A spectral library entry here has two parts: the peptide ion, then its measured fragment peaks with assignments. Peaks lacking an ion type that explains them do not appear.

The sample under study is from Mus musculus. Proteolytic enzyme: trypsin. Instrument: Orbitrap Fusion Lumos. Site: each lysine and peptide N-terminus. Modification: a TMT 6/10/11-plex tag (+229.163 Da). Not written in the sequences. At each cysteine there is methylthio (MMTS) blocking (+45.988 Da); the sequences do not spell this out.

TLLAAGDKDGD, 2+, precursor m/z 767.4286
m=230.170 h=96 <tag ion>
m=303.223 h=18 <a1>
m=331.218 h=64 <b1>
m=416.307 h=18 <a2>
m=426.290 h=7 <b2-H2O>
m=444.301 h=85 <b2>
m=473.291 h=7 <int. DK>
m=529.390 h=11 <a3>
m=557.386 h=84 <b3>
m=600.428 h=6 <a4>
m=614.887 h=16 <b8++>
m=628.423 h=67 <b4>
m=645.339 h=7 <y4-H2O>
m=663.351 h=84 <y4>
m=663.391 h=4 <b9-H2O++>
m=671.465 h=8 <a5>
m=672.400 h=100 <b9++>
m=699.460 h=35 <b5>
m=700.908 h=36 <b10++>
m=756.482 h=7 <b6>
m=758.425 h=45 <prec-H2O++>
m=778.377 h=10 <y5>
m=835.398 h=49 <y6>
m=871.508 h=52 <b7>
m=906.435 h=60 <y7>
m=977.472 h=78 <y8>
m=1090.556 h=52 <y9>
m=1203.640 h=42 <y10>
Confidence: secure, 99%

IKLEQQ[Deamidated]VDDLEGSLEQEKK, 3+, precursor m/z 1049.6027
m=230.170 h=100 <tag ion>
m=315.259 h=8 <a1>
m=343.254 h=14 <b1>
m=367.270 h=8 <y2++>
m=376.276 h=37 <y1>
m=471.823 h=8 <b4++>
m=495.821 h=11 <y4++>
m=535.852 h=9 <b5++>
m=560.342 h=10 <y5++>
m=600.374 h=25 <b6++>
m=660.401 h=6 <y7++>
m=672.519 h=6 <a2>
m=688.911 h=24 <y8++>
m=700.512 h=19 <b2>
m=707.422 h=19 <b8++>
m=733.534 h=14 <y2>
m=764.935 h=60 <b9++>
m=809.975 h=21 <y10++>
m=813.596 h=9 <b3>
m=821.478 h=15 <b10++>
m=862.577 h=7 <y3>
m=867.488 h=16 <y11++>
m=886.000 h=15 <b11++>
m=914.510 h=5 <b12++>
m=915.010 h=7 <b12++ M+1>
m=942.637 h=14 <b4>
m=949.022 h=6 <b13-H2O++>
m=949.520 h=9 <b13-NH3++>
m=958.023 h=7 <b13++>
m=974.537 h=6 <y13++>
m=990.633 h=17 <y4>
m=1043.934 h=48 <prec-NH3+++>
m=1070.698 h=8 <b5>
m=1119.677 h=19 <y5>
m=1199.739 h=11 <b6>
m=1232.760 h=7 <y6>
m=1298.803 h=7 <b7>
m=1319.795 h=8 <y7>
m=1376.812 h=20 <y8>
m=1413.836 h=16 <b8>
m=1505.855 h=11 <y9>
m=1528.861 h=18 <b9>
m=1529.865 h=19 <b9 M+1>
m=1770.985 h=8 <b11>
Confidence: secure, 99%

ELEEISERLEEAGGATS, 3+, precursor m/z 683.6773
m=102.055 h=2 <imm E>
m=106.050 h=3 <y1>
m=173.092 h=4 <int. AT>
m=186.087 h=1 <int. AGG>
m=189.087 h=8 <y2-H2O>
m=207.097 h=13 <y2>
m=217.082 h=3 <int. SE>
m=230.113 h=2 <int. GAT>
m=230.170 h=4 <tag ion>
m=260.124 h=4 <y3-H2O>
m=287.135 h=2 <int. GGAT>
m=317.145 h=3 <y4-H2O>
m=331.218 h=1 <a1>
m=359.213 h=4 <b1>
m=374.167 h=2 <y5-H2O>
m=472.296 h=4 <b2>
m=601.339 h=5 <b3>
m=608.324 h=6 <b8++>
m=664.866 h=2 <b9++>
m=677.673 h=4 <prec-H2O+++>
m=702.387 h=1 <a4>
m=729.387 h=13 <b10++>
m=730.382 h=12 <b4>
m=784.903 h=2 <b11-H2O++>
m=793.908 h=34 <b11++>
m=820.420 h=2 <b12-H2O++>
m=829.427 h=13 <b12++>
m=843.465 h=5 <b5>
m=848.932 h=2 <b13-H2O++>
m=857.937 h=23 <b13++>
m=877.443 h=3 <b14-H2O++>
m=886.448 h=100 <b14++>
m=912.961 h=1 <b15-H2O++>
m=921.966 h=35 <b15++>
m=930.496 h=1 <b6>
m=963.485 h=2 <b16-H2O++>
m=972.484 h=2 <b16++>
m=1059.539 h=2 <b7>
m=1198.612 h=3 <b8-NH3>
Confidence: secure, 99%